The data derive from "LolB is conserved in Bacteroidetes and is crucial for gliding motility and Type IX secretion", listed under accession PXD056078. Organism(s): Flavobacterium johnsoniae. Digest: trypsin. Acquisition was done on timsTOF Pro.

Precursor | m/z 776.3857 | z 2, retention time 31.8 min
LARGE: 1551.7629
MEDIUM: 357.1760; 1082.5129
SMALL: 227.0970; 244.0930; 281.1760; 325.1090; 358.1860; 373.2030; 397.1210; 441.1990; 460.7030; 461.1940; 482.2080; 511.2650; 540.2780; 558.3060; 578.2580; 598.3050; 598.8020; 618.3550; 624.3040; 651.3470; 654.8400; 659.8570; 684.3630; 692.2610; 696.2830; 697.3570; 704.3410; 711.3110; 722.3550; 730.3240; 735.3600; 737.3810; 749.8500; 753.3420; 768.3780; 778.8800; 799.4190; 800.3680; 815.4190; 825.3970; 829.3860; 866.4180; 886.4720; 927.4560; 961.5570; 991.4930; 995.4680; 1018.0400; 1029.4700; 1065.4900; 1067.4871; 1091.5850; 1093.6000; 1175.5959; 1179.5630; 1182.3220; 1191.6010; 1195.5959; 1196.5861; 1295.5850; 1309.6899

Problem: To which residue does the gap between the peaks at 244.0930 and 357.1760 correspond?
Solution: The gap comes to 113.0830. The residue that fits is leucine or isoleucine (L/I), residue mass 113.0841.

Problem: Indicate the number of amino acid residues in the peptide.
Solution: It contains 13 residues.

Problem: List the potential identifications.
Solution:
* DQILSELENHPEK | 0.99

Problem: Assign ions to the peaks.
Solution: 1551.76 [prec], 1082.51 [y9], 357.18 [b3], 995.47 [y8], 753.34 [y6], 244.09 [b2], 624.30 [y5], 654.84 [y11++], 1195.60 [y10], 598.80 [y10++ isotope], 1065.49 [y9-NH3], 598.31 [y10++], 373.20 [y3], 799.42 [b7], 1179.56 [b10]

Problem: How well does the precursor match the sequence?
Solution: Computed m/z 776.3861, giving -0.5 ppm error.

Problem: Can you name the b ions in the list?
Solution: b2, b3, b7 and b10.

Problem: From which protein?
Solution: Putative cysteine ligase BshC (bshC, A5F9Z4), residues 307 to 319.